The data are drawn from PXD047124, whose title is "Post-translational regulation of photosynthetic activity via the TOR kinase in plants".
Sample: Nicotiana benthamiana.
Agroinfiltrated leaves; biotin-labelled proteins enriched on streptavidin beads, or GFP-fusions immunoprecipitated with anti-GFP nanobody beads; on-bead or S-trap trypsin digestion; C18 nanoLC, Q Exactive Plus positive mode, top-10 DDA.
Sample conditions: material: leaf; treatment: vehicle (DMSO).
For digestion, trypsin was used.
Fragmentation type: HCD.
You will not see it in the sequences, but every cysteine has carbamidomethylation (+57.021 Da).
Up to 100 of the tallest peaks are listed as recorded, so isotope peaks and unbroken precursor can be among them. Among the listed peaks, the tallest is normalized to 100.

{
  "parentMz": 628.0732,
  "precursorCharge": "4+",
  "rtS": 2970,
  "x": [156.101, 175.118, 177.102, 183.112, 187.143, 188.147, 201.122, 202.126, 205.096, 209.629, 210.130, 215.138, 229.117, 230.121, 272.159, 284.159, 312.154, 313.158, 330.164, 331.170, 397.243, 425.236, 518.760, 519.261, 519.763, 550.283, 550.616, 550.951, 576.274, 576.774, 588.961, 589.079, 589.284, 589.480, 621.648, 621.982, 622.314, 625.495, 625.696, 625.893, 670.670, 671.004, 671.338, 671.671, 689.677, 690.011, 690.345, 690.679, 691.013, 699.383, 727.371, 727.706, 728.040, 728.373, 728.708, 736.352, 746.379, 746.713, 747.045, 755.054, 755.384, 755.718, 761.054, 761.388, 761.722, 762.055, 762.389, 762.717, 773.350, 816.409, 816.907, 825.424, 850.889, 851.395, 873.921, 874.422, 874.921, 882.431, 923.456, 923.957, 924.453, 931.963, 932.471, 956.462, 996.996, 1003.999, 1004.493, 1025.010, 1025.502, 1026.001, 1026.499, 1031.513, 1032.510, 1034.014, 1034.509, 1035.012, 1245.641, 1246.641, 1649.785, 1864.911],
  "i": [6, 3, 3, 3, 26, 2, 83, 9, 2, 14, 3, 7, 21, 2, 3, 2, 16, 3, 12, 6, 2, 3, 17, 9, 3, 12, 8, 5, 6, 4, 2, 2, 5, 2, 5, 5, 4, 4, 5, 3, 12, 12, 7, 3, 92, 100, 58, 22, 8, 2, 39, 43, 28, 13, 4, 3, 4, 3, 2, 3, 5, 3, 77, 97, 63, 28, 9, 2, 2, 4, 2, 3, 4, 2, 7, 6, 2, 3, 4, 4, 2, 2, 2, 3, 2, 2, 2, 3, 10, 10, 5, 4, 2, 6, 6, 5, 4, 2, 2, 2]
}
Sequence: DITLGFVDLLRDDFVEQDRSR - secure
Chemical formula: C109H173N31O37
Mass error: +1.1 ppm
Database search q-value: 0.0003
Order not shown by the fragments: D1-I2, L9-D12, F14-D18, R19-S20
Marked peaks: 175.118 y1, 209.629 y3^2, 518.760 y8^2, 576.274 y9^2, 550.283 y13^3, 882.431 y14^2, 931.963 y15^2, 621.648 y15^3, 670.670 y16^3, 1034.014 y17^2, 689.677 y17^3, 727.371 y18^3, 761.054 y19^3, 229.117 b2, 330.164 b3, 773.350 y6-NH3, 816.409 y13-NH3^2, 873.921 y14-NH3^2, 923.456 y15-NH3^2, 996.996 y16-NH3^2, 1025.010 y17-H2O^2, 1025.502 y17-NH3^2, 312.154 b3-H2O, 425.236 b4-H2O, 201.122 a2, 177.102 GF-CO internal, 187.143 IT-CO internal, 205.096 GF internal, 215.138 IT internal, 272.159 TLG internal, 188.147 IT-CO internal 13C, 202.126 a2 13C, 210.130 y3^2 13C, 230.121 b2 13C, 313.158 b3-H2O 13C, 331.170 b3 13C, 519.261 y8^2 13C, 519.763 y8^2 13C2, 550.616 y13^3 13C, 550.951 y13^3 13C2, 576.774 y9^2 13C, 621.982 y15^3 13C, 622.314 y15^3 13C2, 671.004 y16^3 13C, 671.338 y16^3 13C2, 671.671 y16^3 13C3, 690.011 y17^3 13C, 690.345 y17^3 13C2, 690.679 y17^3 13C3, 727.706 y18^3 13C, 728.040 y18^3 13C2, 728.373 y18^3 13C3, 761.388 y19^3 13C, 761.722 y19^3 13C2, 762.055 y19^3 13C3, 816.907 y13-NH3^2 13C, 874.422 y14-NH3^2 13C, 874.921 y14-NH3^2 13C2, 923.957 y15-NH3^2 13C, 924.453 y15-NH3^2 13C2, 932.471 y15^2 13C, 1026.001 y17-NH3^2 13C, 1026.499 y17-NH3^2 13C2, 1034.509 y17^2 13C, 1035.012 y17^2 13C2